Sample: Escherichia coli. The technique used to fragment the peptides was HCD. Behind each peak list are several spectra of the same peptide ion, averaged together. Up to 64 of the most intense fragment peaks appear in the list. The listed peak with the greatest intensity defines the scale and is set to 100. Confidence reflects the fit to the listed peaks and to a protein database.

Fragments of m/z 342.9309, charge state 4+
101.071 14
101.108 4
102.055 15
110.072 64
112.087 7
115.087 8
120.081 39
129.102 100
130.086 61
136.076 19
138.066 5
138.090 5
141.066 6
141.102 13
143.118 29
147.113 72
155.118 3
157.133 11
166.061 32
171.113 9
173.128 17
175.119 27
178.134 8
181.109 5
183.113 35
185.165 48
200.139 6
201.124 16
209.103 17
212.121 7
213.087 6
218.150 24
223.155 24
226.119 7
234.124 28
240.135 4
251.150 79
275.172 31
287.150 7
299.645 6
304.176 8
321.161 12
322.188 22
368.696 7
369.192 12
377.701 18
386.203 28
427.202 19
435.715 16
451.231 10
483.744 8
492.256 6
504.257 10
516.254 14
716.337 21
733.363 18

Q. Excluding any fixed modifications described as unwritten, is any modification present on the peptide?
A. Nope.

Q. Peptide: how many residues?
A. It has 12 residues.

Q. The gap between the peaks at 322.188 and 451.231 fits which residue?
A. Difference 129.043, in line with glutamate (E) (residue mass 129.043).

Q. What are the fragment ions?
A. 101.071 [imm(Q)]; 101.108 [imm(K)]; 102.055 [imm(E)]; 110.072 [imm(H)]; 112.087 [imm(R-NH3)]; 120.081 [imm(F)]; 129.102 [y1-H2O]; 130.086 [y1-NH3]; 138.090 [y3++]; 147.113 [y1]; 181.109 [int(HA-CO)]; 200.139 [y2-H2O]; 201.124 [y2-NH3]; 209.103 [int(HA)]; 213.087 [int(PD)]; 218.150 [y2]; 223.155 [a2]; 226.119 [b4++]; 251.150 [b2]; 275.172 [y3]; 304.176 [b3-H2O]; 322.188 [b3]; 368.696 [b6-H2O++]; 369.192 [b6-NH3++]; 377.701 [b6++]; 451.231 [b4]; 483.744 [b8++]; 504.257 [int(AEFR)]; 516.254 [int(FRPD)]

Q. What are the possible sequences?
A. LHAEFRPDQGAK
Posterior probability: 99%

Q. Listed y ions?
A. y1, y2 and y3.

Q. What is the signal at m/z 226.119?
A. Peak at m/z 226.119, assigned b4++: the first 4 residues (LHAE), charge 2+.

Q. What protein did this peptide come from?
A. Oligopeptidase A (prlC, P27298), residues 561 to 572.

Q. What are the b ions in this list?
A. b2, b3, b4, b6 and b8.